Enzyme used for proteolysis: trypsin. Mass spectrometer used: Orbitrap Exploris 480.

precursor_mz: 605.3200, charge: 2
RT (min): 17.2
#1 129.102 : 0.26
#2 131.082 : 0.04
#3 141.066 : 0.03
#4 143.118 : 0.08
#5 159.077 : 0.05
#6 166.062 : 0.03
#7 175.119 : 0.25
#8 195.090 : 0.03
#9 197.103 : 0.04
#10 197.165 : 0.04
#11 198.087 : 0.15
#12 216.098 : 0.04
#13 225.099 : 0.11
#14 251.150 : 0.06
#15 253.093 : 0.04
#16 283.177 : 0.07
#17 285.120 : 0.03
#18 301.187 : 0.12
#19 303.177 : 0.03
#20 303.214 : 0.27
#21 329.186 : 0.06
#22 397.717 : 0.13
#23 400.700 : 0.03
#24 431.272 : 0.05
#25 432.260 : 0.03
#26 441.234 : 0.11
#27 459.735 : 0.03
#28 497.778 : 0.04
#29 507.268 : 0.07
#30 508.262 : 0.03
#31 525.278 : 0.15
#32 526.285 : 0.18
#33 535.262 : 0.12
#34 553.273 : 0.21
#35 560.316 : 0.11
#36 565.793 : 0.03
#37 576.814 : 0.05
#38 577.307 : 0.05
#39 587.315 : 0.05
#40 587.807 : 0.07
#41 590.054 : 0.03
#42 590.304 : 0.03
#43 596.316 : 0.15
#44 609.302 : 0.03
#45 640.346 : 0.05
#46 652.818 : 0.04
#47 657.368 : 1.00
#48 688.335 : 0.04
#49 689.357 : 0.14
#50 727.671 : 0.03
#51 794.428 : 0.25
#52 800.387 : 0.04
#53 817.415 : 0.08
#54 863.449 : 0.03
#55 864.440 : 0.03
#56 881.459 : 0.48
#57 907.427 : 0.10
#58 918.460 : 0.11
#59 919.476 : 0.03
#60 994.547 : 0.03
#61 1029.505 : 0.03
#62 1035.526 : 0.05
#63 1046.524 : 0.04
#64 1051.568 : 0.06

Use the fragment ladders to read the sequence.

The neutral mass calculated from the precursor m/z 605.3200 and charge 2+ is 1208.625 Da.

y series, reading in from the C-terminus, initial value water plus a proton (19.018):
y1 175.119: +156.101 = R
y2 303.214: +128.095 = K
y3 432.260: +129.046 = E
y4 560.316: +128.056 = Q
y5 657.368: +97.052 = P
y6 794.428: +137.060 = H
y7 881.459: +87.031 = S
y8 994.547: +113.088 = L/I
y9 1051.568: +57.021 = G
Final y -> MH+: 158.06 = a mass that would fit A + S, or G + T

The b ladder begins at 1.007 (a proton) and is read from the N-terminus:
b2 159.077: +158.070 = a mass that would fit A + S, or G + T
b3 216.098: +57.021 = G
b4 329.186: +113.088 = L/I
b6 553.273: +224.087 = a mass that would fit H + S
b(n) 907.427: +354.154 = residues not identified by this step
b(n) 1035.526: +128.099 = K
(MH+ - H2O) less the final b ion: 156.10 = R

So far the sequence reads [158.070 Da]GLSHPQEKR, with masses in place of the unread parts. Read L as L or I.

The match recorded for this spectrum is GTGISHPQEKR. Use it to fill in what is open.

158.070 = GT (calculated 158.069)
The whole peptide comes to 1208.626 Da, against 1208.625 measured.

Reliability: near certain, 99%
Peak labels:
- 131.082: a2
- 141.066: b2-H2O
- 159.077: b2
- 175.119: y1
- 197.103: internal SH-CO
- 198.087: b3-H2O
- 216.098: b3
- 225.099: internal SH
- 301.187: a4
- 303.214: y2
- 329.186: b4
- 397.717: y6^2
- 432.260: y3
- 441.234: y7^2
- 497.778: y8^2
- 525.278: a6
- 526.285: y9^2
- 535.262: b6-H2O
- 553.273: b6
- 560.316: y4
- 576.814: y10^2
- 596.316: parent-H2O^2
- 640.346: y5-NH3
- 657.368: y5
- 794.428: y6
- 863.449: y7-H2O
- 864.440: y7-NH3
- 881.459: y7
- 907.427: b9
- 994.547: y8
- 1035.526: b10
- 1051.568: y9